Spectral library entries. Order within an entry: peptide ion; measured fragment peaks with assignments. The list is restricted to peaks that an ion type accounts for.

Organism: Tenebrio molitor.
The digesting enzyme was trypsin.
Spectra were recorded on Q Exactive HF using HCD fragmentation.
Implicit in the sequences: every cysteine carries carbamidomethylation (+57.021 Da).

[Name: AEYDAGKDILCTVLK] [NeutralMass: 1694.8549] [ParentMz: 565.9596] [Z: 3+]
129.102, int 504 <y1-H2O>
130.087, int 120 <y1-NH3>
133.043, int 44 <C(cam) immonium>
136.076, int 598 <Y immonium>
147.113, int 254 <y1>
173.092, int 1000 <a2>
186.124, int 167 <int GK>
187.072, int 32 <int DA>
201.087, int 529 <b2>
242.186, int 43 <y2-H2O>
251.103, int 72 <int YD-CO>
257.161, int 43 <int AGK>
260.197, int 259 <y2>
279.097, int 192 <int YD>
350.133, int 48 <int YDA>
359.265, int 77 <y3>
361.155, int 73 <int CTV>
372.188, int 79 <int DAGK>
375.168, int 34 <int LCT>
414.236, int 30 <int GKDI>
460.313, int 91 <y4>
474.236, int 34 <int LCTV>
545.326, int 56 <y9++>
573.831, int 103 <y10++>
609.350, int 230 <y11++>
620.345, int 246 <y5>
658.348, int 33 <y12-NH3++>
666.864, int 209 <y12++>
733.425, int 264 <y6>
748.396, int 250 <y13++>
803.908, int 41 <y14-H2O++>
846.506, int 172 <y7>
850.357, int 70 <b8>
961.539, int 371 <y8>
1146.658, int 83 <y10>
Match probability: 99%

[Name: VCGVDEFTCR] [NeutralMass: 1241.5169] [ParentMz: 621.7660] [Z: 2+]
120.081, int 353 <F immonium>
133.043, int 125 <C(cam) immonium>
175.119, int 357 <y1>
232.112, int 139 <a2>
260.107, int 267 <b2>
289.133, int 927 <a3>
317.128, int 529 <b3>
432.154, int 249 <int CGVD>
436.195, int 131 <y3>
572.228, int 68 <y9++>
583.266, int 232 <y4>
712.307, int 324 <y5>
827.335, int 604 <y6>
983.425, int 1000 <y8>
1143.447, int 141 <y9>
Match probability: 99%

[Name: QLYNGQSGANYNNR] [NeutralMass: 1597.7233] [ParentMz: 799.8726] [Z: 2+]
136.076, int 1000 <Y immonium>
175.119, int 447 <y1>
214.155, int 991 <a2>
224.139, int 375 <b2-H2O>
242.150, int 522 <b2>
289.161, int 475 <y2>
387.205, int 158 <b3-H2O>
388.192, int 117 <b3-NH3>
403.203, int 229 <y3>
405.213, int 294 <b3>
502.228, int 237 <b4-NH3>
559.257, int 134 <b5-NH3>
566.269, int 331 <y4>
680.308, int 382 <y5>
751.351, int 157 <y6>
791.361, int 346 <b7>
808.371, int 571 <y7>
895.404, int 829 <y8>
1023.464, int 224 <y9>
1080.480, int 775 <y10>
1194.540, int 150 <y11>
Match probability: 99%